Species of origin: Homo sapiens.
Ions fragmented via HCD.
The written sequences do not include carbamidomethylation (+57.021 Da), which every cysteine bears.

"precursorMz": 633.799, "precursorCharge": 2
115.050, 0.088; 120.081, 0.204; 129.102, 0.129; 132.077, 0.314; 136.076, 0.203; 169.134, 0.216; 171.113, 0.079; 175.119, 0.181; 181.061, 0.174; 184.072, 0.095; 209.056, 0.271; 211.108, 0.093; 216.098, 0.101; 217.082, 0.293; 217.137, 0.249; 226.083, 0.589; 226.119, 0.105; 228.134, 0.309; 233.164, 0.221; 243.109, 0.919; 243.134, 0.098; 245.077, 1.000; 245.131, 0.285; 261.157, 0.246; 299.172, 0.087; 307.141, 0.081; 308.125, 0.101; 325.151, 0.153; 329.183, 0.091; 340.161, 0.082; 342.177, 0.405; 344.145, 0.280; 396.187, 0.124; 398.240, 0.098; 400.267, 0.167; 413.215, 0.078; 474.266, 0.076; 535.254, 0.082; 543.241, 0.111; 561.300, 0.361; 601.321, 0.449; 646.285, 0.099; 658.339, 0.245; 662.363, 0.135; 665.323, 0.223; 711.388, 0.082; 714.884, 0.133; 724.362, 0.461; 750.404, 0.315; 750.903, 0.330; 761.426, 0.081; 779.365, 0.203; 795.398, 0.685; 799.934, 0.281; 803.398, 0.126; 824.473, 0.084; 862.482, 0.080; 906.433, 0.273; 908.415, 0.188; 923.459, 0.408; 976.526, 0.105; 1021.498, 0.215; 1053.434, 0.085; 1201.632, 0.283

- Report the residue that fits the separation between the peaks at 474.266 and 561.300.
  Gap 87.034: serine (S), residue mass 87.032.

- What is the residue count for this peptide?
  Residue count: 11.

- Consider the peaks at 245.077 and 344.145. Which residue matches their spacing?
  The residue mass of valine (V) is 99.068, which matches the gap of 99.068.

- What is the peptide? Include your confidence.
  DEVQAYSNVNK
Confidence: very strong

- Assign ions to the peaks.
  y1-H2O at 129.10, imm. Y at 136.08, a2 at 217.08, b2 at 245.08, y2 at 261.16, internal-VQA at 299.17, b3 at 344.15, y4 at 474.27, b5 at 543.24, y5 at 561.30, y6 at 724.36, y7 at 795.40, y8-NH3 at 906.43, y8 at 923.46